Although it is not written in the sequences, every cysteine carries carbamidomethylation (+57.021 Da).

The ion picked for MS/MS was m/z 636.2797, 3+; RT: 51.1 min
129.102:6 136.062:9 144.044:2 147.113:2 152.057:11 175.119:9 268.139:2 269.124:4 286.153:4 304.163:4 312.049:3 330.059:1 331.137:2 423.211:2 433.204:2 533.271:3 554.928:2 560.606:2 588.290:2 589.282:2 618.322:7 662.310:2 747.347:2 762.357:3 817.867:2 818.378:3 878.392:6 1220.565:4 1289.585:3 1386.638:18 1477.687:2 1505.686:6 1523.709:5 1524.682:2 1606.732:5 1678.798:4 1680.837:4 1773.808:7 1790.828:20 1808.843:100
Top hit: ERHPS(+79.97)WRSEETQER
Confidence: high
Elemental formula: C75H116N27O30P; Calculated mass: 1905.8119 Da; Error: +2.8 ppm; Bond coverage: 8 of 13; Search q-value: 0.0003; Taxon: Mus musculus; Order not shown by the fragments: E1-R2, P4-S5, W6-R7, S8-E9, T11-Q12
Matched peaks: 175.119 (y1), 268.139 (b2-18), 269.124 (b2-17), 286.153 (b2), 304.163 (y2), 423.211 (b3), 533.271 (y4), 589.282 (b5-98), 662.310 (y5), 762.357 (y12-98^2), 817.867 (b13-98^2), 878.392 (y7), 1220.565 (y9), 1289.585 (y10-98), 1386.638 (y11-98), 1505.686 (b12-98), 1523.709 (y12-98)

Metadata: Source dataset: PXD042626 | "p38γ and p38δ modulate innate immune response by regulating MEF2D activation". Species: Mus musculus. Proteolysis was carried out with trypsin. Data acquired on Q Exactive HF.